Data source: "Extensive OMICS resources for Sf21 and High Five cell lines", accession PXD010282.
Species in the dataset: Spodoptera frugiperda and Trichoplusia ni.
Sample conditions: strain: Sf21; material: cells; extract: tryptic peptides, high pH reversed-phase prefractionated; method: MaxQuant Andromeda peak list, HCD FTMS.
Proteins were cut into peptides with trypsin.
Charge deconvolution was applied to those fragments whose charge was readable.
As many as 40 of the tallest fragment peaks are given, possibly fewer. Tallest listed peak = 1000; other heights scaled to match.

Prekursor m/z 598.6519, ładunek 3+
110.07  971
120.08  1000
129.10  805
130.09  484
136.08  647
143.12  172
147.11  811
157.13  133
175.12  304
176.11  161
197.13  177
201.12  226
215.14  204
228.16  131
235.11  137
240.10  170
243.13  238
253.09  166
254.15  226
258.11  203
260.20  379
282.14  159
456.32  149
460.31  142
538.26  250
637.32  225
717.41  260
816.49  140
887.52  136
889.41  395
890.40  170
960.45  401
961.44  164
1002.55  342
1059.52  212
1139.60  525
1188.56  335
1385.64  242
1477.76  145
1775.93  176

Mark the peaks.
147.11 y1+ +K | 260.20 y2+ +L | 460.31 y4+ +SL | 717.41 y6+ +EQ | 816.49 y7+ +V | 887.52 y8+ +A | 1002.55 y9+ +D | 1139.60 y10+ +H | 129.10 y1-H2O+ | 130.09 y1-NH3+ | 1477.76 y13-H2O+ | 282.14 b3-NH3+ | 538.26 b5-H2O+ | 637.32 b6-H2O+ | 889.41 b8-H2O+ | 890.40 b8-NH3+ | 960.45 b9-H2O+ | 961.44 b9-NH3+ | 1059.52 b10-H2O+ | 1188.56 b11-H2O+ | 201.12 int. SL | 215.14 int. LE-CO | 240.10 int. EQ-H2O | 243.13 int. LE | 253.09 int. HD | 258.11 int. EQ | 110.07 imm(H)

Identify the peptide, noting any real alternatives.
QGLEQVHDAVEQSLLK
Match confidence: confident, 99%